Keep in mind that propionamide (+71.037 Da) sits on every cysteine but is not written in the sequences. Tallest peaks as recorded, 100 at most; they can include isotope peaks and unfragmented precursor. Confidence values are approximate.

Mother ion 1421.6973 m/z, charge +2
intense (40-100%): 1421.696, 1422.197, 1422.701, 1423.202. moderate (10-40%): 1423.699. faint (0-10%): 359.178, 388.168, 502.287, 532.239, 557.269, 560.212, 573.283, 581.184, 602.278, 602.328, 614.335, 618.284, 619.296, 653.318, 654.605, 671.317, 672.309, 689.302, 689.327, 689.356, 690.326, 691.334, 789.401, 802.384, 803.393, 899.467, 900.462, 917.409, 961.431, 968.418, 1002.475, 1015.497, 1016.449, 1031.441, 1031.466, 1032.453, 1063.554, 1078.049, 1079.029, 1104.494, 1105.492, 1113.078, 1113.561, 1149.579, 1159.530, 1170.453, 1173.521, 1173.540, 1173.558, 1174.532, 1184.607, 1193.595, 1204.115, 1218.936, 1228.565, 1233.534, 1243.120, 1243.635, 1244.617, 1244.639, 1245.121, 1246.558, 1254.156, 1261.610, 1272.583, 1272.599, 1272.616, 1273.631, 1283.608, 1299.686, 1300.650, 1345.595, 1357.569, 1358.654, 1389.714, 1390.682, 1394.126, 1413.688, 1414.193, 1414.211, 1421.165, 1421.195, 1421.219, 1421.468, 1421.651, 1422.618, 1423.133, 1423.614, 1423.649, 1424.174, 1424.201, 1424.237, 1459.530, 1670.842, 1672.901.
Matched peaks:
m/z 802.384: y7+
m/z 917.409: y8+
m/z 1031.466: y9+
m/z 1173.540: y11+
m/z 1272.599: y12+
m/z 1113.078: y21++
m/z 359.178: b3+
m/z 618.284: b6+
m/z 689.327: b7+
m/z 899.467: b9+
m/z 1358.654: b13+
m/z 671.317: b7-H2O+
m/z 672.309: b7-NH3+
m/z 1228.565: b12-NH3+
m/z 1389.714: p-CH4SO++
m/z 803.393: y7+ 13C
Top candidate: NMITGTAPLDGCILVVAANDGPM[Oxidation]PQTR
Match confidence: fairly confident, 90%
Modifications: oxidation on M23 | Molecular formula: C119H200N34O40S3 | Mass error: -0.8 ppm | Matched intensity: 10% | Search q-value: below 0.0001 | Protein match: Elongation factor Tu, mitochondrial (TUFM, P49411) | Protein positions: 139-165 | Species: Homo sapiens

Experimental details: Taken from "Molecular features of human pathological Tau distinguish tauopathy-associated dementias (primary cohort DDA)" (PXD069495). Organism: Homo sapiens. Experimental condition: material: cerebral cortex; clinical group: chronic traumatic encephalopathy; extract: sarkosyl-insoluble fraction. Cleavage enzyme: trypsin. MS instrument: timsTOF Pro.